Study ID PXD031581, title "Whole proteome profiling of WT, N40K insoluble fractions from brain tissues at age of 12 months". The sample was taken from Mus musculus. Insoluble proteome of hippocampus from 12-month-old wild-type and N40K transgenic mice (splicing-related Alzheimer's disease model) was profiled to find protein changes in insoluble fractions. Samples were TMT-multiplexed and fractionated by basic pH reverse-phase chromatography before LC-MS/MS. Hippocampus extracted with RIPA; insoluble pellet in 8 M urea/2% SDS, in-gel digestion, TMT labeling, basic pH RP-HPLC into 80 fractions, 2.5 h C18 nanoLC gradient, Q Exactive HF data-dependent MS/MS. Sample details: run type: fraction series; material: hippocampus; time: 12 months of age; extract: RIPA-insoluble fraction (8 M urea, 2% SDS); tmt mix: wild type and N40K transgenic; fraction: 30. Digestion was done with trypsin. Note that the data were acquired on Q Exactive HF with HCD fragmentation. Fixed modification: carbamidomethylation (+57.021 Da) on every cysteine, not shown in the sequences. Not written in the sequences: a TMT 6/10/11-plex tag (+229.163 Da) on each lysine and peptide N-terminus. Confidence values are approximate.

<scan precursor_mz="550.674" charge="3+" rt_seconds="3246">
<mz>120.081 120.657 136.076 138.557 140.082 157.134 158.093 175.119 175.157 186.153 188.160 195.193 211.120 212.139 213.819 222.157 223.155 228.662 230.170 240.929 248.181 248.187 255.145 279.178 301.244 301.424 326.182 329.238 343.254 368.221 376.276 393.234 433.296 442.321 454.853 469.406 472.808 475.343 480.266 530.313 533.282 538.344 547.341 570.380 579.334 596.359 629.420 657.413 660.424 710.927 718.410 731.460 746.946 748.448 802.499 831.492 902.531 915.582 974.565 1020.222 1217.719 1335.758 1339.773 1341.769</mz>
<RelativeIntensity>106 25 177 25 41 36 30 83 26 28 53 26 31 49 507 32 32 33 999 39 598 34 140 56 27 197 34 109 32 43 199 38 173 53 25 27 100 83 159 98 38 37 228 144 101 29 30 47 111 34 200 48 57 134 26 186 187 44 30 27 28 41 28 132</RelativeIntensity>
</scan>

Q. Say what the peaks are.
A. 376.276 = y1 +K | 433.296 = y2 +G | 547.341 = y3 +N | 660.424 = y4 +L | 731.460 = y5 +A | 802.499 = y6 +A | 915.582 = y7 +L | 393.234 = b1 +Y | 480.266 = b2 +S | 579.334 = b3 +V | 368.221 = b4++ +R | 1217.719 = b9 | 530.313 = y3-NH3 | 718.410 = b4-NH3 | 831.492 = b5-NH3 | 902.531 = b6-NH3 | 136.076 = imm Y | 230.170 = cleaved tag

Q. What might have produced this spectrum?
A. YSVRLAALNGK
Estimated confidence: 99%
Competing matches: n/a